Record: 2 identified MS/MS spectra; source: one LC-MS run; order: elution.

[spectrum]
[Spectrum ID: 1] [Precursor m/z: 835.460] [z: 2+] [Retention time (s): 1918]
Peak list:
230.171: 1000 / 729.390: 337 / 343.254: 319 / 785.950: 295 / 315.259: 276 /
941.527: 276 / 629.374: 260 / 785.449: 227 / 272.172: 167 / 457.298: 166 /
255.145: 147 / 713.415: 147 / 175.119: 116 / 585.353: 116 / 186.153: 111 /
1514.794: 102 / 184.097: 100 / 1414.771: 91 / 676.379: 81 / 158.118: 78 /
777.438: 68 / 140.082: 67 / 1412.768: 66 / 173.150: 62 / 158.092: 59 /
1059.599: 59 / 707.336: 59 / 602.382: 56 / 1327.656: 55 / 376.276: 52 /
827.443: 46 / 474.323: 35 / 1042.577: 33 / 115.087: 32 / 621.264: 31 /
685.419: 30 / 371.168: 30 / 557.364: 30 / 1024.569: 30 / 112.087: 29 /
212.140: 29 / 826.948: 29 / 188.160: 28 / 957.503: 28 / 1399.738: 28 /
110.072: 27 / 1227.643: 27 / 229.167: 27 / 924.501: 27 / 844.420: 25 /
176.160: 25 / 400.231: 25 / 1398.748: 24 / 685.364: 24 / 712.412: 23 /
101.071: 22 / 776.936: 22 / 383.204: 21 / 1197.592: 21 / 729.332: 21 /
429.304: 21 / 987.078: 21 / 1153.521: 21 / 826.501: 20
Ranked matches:
- [TMT6plex]-INQQLDTK[Succinyl]QPR: 0.90
Annotation: 101.071 is imm Q, 112.087 is imm R-NH3, 158.092 is y1-NH3+, 175.119 is y1+, 230.171 is tag ion, 255.145 is y2-NH3+, 272.172 is y2+, 315.259 is a1+, 343.254 is b1+, 371.168 is internal NQQ, 383.204 is y3-NH3+, 400.231 is y3+, 429.304 is a2+, 457.298 is b2+, 557.364 is a3+, 585.353 is b3+, 685.419 is a4+, 713.415 is b4+, 729.390 is y5+, 826.501 is b5+, 826.948 is precursor-NH3++, 827.443 is precursor-NH3++ M+1, 844.420 is y6+, 924.501 is b6-NH3+, 941.527 is b6+, 957.503 is y7+, 1024.569 is b7-H2O+, 1042.577 is b7+, 1327.656 is y10+, 1398.748 is b9+

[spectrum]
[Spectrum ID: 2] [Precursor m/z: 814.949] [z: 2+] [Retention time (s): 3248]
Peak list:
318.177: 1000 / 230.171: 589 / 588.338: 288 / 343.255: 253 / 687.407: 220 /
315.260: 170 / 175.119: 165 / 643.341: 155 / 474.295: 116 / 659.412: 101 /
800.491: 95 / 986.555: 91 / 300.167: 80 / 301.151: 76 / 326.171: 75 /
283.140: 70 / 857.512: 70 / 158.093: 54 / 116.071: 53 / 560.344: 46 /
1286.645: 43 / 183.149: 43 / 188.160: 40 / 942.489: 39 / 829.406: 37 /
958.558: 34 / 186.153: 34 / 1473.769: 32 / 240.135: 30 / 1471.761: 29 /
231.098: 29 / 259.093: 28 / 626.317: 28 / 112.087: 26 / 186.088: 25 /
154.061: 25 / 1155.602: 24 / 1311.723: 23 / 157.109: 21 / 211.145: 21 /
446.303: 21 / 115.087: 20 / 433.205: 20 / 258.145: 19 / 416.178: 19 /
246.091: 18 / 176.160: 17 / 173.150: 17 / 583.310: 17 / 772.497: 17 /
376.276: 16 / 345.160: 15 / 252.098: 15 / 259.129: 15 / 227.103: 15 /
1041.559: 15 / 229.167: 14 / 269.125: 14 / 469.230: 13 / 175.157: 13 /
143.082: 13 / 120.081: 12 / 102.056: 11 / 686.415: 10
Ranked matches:
- [TMT6plex]-IMNVIGEPIDE[Methyl]R: 0.90
Annotation: 102.056 is imm E, 112.087 is imm R-NH3, 157.109 is y1-H2O+, 158.093 is y1-NH3+, 175.119 is y1+, 183.149 is internal PI-CO, 211.145 is internal PI, 227.103 is internal EP, 230.171 is tag ion, 231.098 is internal DE[Methyl]-CO, 246.091 is internal MN, 259.093 is internal DE[Methyl], 300.167 is y2-H2O+, 301.151 is y2-NH3+, 315.260 is a1+, 318.177 is y2+, 326.171 is internal PID, 343.255 is b1+, 345.160 is internal MNV, 416.178 is y3-NH3+, 433.205 is y3+, 446.303 is a2+, 469.230 is internal PIDE[Methyl], 474.295 is b2+, 560.344 is a3+, 588.338 is b3+, 626.317 is y5-NH3+, 643.341 is y5+, 659.412 is a4+, 687.407 is b4+, 772.497 is a5+, 800.491 is b5+, 829.406 is y7+, 857.512 is b6+, 942.489 is y8+, 958.558 is a7+, 986.555 is b7+, 1041.559 is y9+, 1155.602 is y10+, 1286.645 is y11+, 1311.723 is b10+

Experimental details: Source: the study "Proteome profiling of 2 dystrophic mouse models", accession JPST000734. Derived from Mus musculus. Sample details: strain: C57BL/6 background; material: tibialis anterior muscle; health: mixed: healthy and Duchenne muscular dystrophy models; multiplexed genotypes: wild type, mdx, mdx52 (3 mice each); fraction: IEF fraction 41. The proteins had been digested by trypsin. Fragmentation: HCD; instrument: Q Exactive.